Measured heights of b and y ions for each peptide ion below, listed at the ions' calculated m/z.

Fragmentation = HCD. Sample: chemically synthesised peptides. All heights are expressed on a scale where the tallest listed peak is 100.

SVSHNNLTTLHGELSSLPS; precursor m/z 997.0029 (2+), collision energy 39
(106.0499 4%) = y1
(187.1077 14%) = b2
(203.1026 100%) = y2
(411.1987 24%) = b4
(525.2416 22%) = b5
(602.8071 32%) = b11(2+)
(631.3178 20%) = b12(2+)
(639.2845 26%) = b6
(695.8391 42%) = b13(2+)
(752.3812 33%) = b14(2+)
(853.4163 7%) = b8
(954.4639 9%) = b9
(1039.5419 6%) = y10
(1067.5480 18%) = b10

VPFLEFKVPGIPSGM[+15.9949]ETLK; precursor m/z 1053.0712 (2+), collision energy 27
(147.1128 2%) = y1
(197.1284 4%) = b2
(344.1969 4%) = b3
(457.2809 6%) = b4
(586.3235 22%) = b5
(733.3920 14%) = b6
(861.4869 37%) = b7
(878.4288 27%) = y8
(923.4764 4%) = b17(2+)
(960.5553 73%) = b8
(980.0184 5%) = b18(2+)
(991.5129 4%) = y9
(1003.5370 10%) = y18(2+)
(1048.5343 4%) = y10
(1145.5870 100%) = y11
(1227.7136 27%) = b11
(1244.6555 21%) = y12
(1372.7505 7%) = y13
(1519.8188 6%) = y14

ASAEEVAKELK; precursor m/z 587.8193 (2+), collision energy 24
(159.0764 14%) = b2
(230.1135 5%) = b3
(260.1969 62%) = y2
(359.1561 19%) = b4
(389.2395 13%) = y3
(408.7449 4%) = y7(2+)
(458.2245 3%) = b9(2+)
(473.2662 21%) = y8(2+)
(488.1987 16%) = b5
(508.7848 100%) = y9(2+)
(517.3344 16%) = y4
(552.3008 65%) = y10(2+)
(658.3043 9%) = b7
(687.4399 37%) = y6
(786.3992 5%) = b8
(816.4825 51%) = y7
(915.4418 65%) = b9
(945.5251 33%) = y8
(1016.5623 26%) = y9
(1028.5259 34%) = b10
(1103.5942 3%) = y10

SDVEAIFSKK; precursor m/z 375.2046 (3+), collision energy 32
(147.1128 51%) = y1
(203.0663 43%) = b2
(255.1577 12%) = y4(2+)
(275.2078 35%) = y2
(302.1347 13%) = b3
(311.6998 5%) = y5(2+)
(362.2398 62%) = y3
(431.1772 11%) = b4
(502.2144 6%) = b5
(509.3082 100%) = y4
(622.3923 22%) = y5
(693.4294 41%) = y6
(822.4720 32%) = y7

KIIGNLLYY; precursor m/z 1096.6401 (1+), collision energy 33
(242.1863 8%) = b2
(345.1445 12%) = y2
(355.2704 34%) = b3
(412.2918 10%) = b4
(526.3348 31%) = b5
(639.4188 90%) = b6
(752.5029 100%) = b7
(855.4611 8%) = y7
(915.5662 63%) = b8

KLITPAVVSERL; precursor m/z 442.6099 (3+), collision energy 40
(132.1019 6%) = y1
(228.6627 1%) = b4(2+)
(242.1863 3%) = b2
(252.6425 1%) = y4(2+)
(277.1891 1%) = b5(2+)
(288.2030 15%) = y2
(355.2704 11%) = b3
(417.2456 13%) = y3
(456.3181 44%) = b4
(504.2776 100%) = y4
(553.3708 2%) = b5
(603.3461 71%) = y5
(624.4079 28%) = b6
(702.4145 18%) = y6
(723.4763 8%) = b7
(773.4516 5%) = y7
(870.5043 1%) = y8

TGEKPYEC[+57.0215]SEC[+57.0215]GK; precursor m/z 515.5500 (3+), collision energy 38
(147.1128 44%) = y1
(159.0764 56%) = b2
(204.1343 54%) = y2
(364.1649 98%) = y3
(493.2075 35%) = y4
(565.2181 34%) = y9(2+)
(580.2396 86%) = y5
(629.2656 15%) = y10(2+)
(676.3301 31%) = b6
(740.2702 66%) = y6
(805.3727 29%) = b7
(869.3128 23%) = y7
(1032.3761 29%) = y8
(1129.4288 100%) = y9

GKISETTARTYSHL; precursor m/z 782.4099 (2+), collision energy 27
(186.1237 70%) = b2
(269.1608 49%) = y2
(299.2078 42%) = b3
(356.1928 30%) = y3
(515.2824 13%) = b5
(633.3097 21%) = y11(2+)
(689.8517 42%) = y12(2+)
(716.8626 90%) = b13(2+)
(717.3777 72%) = b7
(948.4897 35%) = y8
(1049.5375 35%) = y9
(1178.5801 14%) = y10
(1208.6270 32%) = b11
(1265.6121 100%) = y11
(1295.6591 29%) = b12
(1378.6962 35%) = y12

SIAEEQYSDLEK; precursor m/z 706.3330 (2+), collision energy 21
(147.1128 11%) = y1
(201.1234 70%) = b2
(272.1605 33%) = b3
(276.1554 9%) = y2
(389.2395 7%) = y3
(401.2031 24%) = b4
(441.7138 1%) = y7(2+)
(504.2664 12%) = y4
(506.2351 6%) = y8(2+)
(530.2457 15%) = b5
(570.7564 6%) = y9(2+)
(591.2985 30%) = y5
(606.2750 99%) = y10(2+)
(658.3043 12%) = b6
(662.8170 5%) = y11(2+)
(754.3618 38%) = y6
(821.3676 9%) = b7
(882.4203 31%) = y7
(908.3996 4%) = b8
(1011.4630 47%) = y8
(1023.4266 3%) = b9
(1136.5106 3%) = b10
(1140.5055 37%) = y9
(1211.5426 100%) = y10
(1265.5532 6%) = b11

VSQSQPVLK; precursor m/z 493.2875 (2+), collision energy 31
(147.1128 89%) = y1
(187.1077 43%) = b2
(260.1969 19%) = y2
(400.2372 15%) = y7(2+)
(443.7533 10%) = y8(2+)
(456.3181 74%) = y4
(530.2569 31%) = b5
(627.3097 16%) = b6
(671.4086 100%) = y6
(799.4672 50%) = y7
(886.4993 77%) = y8

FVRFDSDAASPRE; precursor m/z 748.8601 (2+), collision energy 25
(247.1441 4%) = b2
(401.2143 10%) = y3
(403.2452 14%) = b3
(488.2463 5%) = y4
(559.2834 3%) = y5
(625.7916 4%) = y11(2+)
(630.3206 100%) = y6
(665.3406 47%) = b5
(675.3259 23%) = y12(2+)
(675.3335 23%) = b12(2+)
(832.3795 40%) = y8
(867.3995 69%) = b7
(938.4366 4%) = b8
(947.4065 5%) = y9
(1009.4738 7%) = b9
(1094.4749 13%) = y10
(1096.5059 20%) = b10

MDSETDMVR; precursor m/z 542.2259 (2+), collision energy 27
(175.1190 14%) = y1
(247.0747 48%) = b2
(274.1874 4%) = y2
(334.1067 11%) = b3
(405.2278 11%) = y3
(463.1493 4%) = b4
(621.3025 52%) = y5
(750.3451 20%) = y6
(837.3771 100%) = y7
(952.4041 67%) = y8